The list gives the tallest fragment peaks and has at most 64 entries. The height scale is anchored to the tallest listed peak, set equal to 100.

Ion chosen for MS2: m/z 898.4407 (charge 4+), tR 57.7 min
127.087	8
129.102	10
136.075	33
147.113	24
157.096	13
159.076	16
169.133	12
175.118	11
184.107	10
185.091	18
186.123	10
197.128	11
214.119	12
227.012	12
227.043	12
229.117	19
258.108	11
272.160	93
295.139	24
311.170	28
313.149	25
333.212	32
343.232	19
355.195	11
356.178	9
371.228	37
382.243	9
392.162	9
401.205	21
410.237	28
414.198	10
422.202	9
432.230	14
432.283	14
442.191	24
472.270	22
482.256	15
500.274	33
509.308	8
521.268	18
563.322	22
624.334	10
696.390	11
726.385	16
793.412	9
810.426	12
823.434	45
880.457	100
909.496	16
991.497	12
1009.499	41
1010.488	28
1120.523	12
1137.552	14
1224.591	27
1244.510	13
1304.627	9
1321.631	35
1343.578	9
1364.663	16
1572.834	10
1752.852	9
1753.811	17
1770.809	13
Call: TGLVEPVNVVDNGDGTHTVTYTPSQEGPYMVSVK - 99%
Mods: none; Molecular formula: C156H244N40O55S; Monoisotopic mass: 3589.7246 Da; Explained intensity: 78%; Organism: Homo sapiens; Precursor neutral mass: 3589.734 Da
Labelled peaks:
127.087	8 ?
129.102	10 y(1)-H2O
136.075	33 immonium Y
147.113	24 y(1)
157.096	13 int(PS-CO)
159.076	16 b(2)
169.133	12 int(PV-CO)
175.118	11 ?
184.107	10 ?
185.091	18 int(PS)
186.123	10 int(VN-CO)
197.128	11 int(PV)
214.119	12 int(VN)
227.012	12 ?
227.043	12 ?
229.117	19 int(VE)
258.108	11 int(QE)
272.160	93 b(3)
295.139	24 int(PSQ-H2O)
311.170	28 int(PVN)
313.149	25 int(PSQ)
333.212	32 y(3)
343.232	19 a(4)
355.195	11 ?
356.178	9 ?
371.228	37 b(4)
382.243	9 ?
392.162	9 int(PYM)
401.205	21 ?
410.237	28 int(PVNV)
414.198	10 int(TPSQ)
422.202	9 ?
432.230	14 ?
432.283	14 y(4)
442.191	24 int(PSQE)
472.270	22 ?
482.256	15 b(5)-H2O
500.274	33 b(5)
509.308	8 int(PVNVV)
521.268	18 ?
563.322	22 y(5)
624.334	10 int(PVNVVD)
696.390	11 b(7)
726.385	16 y(6)
793.412	9 b(8)-NH3
810.426	12 b(8)
823.434	45 y(7)
880.457	100 y(8)
909.496	16 b(9)
991.497	12 y(9)-H2O
1009.499	41 y(9)
1010.488	28 ?
1120.523	12 y(10)-NH3
1137.552	14 y(10)
1224.591	27 y(11)
1244.510	13 ?
1304.627	9 y(12)-NH3
1321.631	35 y(12)
1343.578	9 ?
1364.663	16 ?
1572.834	10 ?
1752.852	9 ?
1753.811	17 ?
1770.809	13 ?

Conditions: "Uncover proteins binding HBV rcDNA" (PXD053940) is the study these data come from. The sample material stems from Homo sapiens. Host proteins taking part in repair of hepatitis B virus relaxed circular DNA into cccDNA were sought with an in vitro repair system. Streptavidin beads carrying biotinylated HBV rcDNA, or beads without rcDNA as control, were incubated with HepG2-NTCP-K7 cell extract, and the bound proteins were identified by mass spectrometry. Recorded for this sample: strain: HepG2-NTCP-K7; material: cell extract; time: 5 min; extract: streptavidin bead pull-down, urea elution. For digestion, trypsin was used. The mass spectrometer used was Orbitrap Exploris 480, with HCD as the fragmentation method.